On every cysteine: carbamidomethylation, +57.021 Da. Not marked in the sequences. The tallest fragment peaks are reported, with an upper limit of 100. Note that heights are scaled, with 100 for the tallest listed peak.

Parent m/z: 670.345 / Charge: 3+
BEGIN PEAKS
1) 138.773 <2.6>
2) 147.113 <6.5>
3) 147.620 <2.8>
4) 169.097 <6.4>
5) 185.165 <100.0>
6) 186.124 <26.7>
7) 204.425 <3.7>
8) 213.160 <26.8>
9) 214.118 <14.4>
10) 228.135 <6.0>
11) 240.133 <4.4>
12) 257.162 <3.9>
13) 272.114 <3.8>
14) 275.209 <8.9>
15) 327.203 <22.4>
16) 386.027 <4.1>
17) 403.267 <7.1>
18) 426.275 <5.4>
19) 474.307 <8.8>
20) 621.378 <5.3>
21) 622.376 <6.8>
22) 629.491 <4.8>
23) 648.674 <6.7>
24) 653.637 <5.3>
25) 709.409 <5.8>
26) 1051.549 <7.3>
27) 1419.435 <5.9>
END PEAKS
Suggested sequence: VINVDSSDKDDLSFAQKK, 99%
Modifications: none; Elemental formula: C86H141N23O32; Theoretical neutral mass: 2008.0113 Da; Matched intensity: 80%; Neutral mass: 2008.013 Da; Residues whose order the peaks leave open: V1-I2, D5-K9, D10-S13
Marked peaks: y1 (147.113); a2 (185.165); int(NV-CO) (186.124); b2 (213.160); int(NV) (214.118); int(IN) (228.135); int(QK) (257.162); y2 (275.209); b3 (327.203); y3 (403.267); b4 (426.275); y4 (474.307); y5 (621.378); y9 (1051.549)

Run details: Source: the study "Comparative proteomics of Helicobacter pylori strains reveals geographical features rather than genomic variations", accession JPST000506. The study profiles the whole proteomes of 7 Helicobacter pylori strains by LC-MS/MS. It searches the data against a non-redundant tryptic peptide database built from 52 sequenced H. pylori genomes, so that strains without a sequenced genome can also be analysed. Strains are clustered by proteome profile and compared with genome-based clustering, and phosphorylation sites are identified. Sample conditions: organism: Helicobacter pylori. The protein sample was treated with trypsin for digestion.